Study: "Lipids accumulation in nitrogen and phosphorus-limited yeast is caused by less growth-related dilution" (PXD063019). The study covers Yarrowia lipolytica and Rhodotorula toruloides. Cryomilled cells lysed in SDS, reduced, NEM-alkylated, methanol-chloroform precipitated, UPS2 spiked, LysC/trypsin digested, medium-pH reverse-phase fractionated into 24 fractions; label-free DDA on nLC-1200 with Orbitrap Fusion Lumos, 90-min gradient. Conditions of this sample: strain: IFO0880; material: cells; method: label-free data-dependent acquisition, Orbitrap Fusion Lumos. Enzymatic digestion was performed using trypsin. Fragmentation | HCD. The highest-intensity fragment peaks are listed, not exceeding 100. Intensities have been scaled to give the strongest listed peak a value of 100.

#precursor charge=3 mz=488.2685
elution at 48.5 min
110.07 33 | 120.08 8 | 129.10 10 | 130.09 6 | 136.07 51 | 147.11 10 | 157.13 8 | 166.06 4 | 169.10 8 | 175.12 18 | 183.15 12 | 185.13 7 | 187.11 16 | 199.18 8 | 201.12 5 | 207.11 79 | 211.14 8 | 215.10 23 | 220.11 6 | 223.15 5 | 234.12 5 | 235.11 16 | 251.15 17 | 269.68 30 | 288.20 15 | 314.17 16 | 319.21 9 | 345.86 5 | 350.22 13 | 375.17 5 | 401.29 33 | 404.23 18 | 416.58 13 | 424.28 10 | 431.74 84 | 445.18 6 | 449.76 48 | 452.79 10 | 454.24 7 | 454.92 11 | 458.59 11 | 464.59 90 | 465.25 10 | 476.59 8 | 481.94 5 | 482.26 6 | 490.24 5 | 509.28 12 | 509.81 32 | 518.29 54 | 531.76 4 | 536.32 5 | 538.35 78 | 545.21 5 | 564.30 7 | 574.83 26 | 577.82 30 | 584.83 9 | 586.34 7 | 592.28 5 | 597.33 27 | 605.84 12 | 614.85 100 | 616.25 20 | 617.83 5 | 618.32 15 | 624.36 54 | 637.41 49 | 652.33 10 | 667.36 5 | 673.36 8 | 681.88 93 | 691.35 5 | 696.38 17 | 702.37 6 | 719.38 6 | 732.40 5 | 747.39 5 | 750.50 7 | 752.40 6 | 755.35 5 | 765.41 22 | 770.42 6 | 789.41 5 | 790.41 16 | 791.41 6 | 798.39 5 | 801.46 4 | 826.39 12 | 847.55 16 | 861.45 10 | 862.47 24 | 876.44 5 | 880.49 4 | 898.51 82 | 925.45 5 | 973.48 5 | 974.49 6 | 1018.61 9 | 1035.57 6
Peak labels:
175.12,y1
288.20,y2
401.29,y3
538.35,y4
269.68,y4++
637.41,y5
319.21,y5++
750.50,y6
847.55,y7
424.28,y7++
452.79,y8++
1018.61,y10
509.81,y10++
586.34,y11++
614.85,y12++
696.38,y13++
464.59,y13+++
235.11,b2
445.18,b4
616.25,b7
826.39,b9
925.45,b10
531.76,b11++
577.82,y11-NH3++
207.11,a2
798.39,a9
482.26,precursor-H2O+++
350.22,internal IVH
110.07,imm(H)
136.07,imm(Y)
Assignment: AYGH(ox)GGGPIVHIIR (confidence 90%)
Modified residues: oxidation on H4
Chemical formula: C66H103N21O17
Calculated monoisotopic mass: 1461.7841 Da
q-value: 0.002
Order taken from the database: none